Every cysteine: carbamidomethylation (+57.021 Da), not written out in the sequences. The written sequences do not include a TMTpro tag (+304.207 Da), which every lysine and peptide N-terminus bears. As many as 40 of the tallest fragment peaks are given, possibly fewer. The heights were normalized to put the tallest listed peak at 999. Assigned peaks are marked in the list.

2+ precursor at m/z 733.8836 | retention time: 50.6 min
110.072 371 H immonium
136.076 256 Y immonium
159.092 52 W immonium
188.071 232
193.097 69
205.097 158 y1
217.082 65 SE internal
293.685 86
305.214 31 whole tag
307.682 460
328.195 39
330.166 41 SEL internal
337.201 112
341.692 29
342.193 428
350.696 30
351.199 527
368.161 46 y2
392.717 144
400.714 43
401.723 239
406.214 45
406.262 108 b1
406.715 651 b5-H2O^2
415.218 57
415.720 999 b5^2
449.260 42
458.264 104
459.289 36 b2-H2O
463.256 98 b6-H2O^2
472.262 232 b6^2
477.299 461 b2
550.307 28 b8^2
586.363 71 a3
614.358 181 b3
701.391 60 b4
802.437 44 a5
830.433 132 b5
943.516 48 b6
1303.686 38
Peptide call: TAHSELVGYW (prob. 0.99)
Calculated monoisotopic mass: 1465.7526 Da
Share of listed intensity explained: 60%
Source protein: Protein NipSnap homolog 3A (NIPSNAP3A, Q9UFN0)
Organism: Homo sapiens
Observed mass: 1465.753 Da
Stretches of unproven order: V7-G8

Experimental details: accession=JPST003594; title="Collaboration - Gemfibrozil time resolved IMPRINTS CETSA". The sample was sourced from Homo sapiens. Sample conditions: strain: PC3; fraction: 8. Cleavage enzyme: trypsin. Setup: Q Exactive, HCD.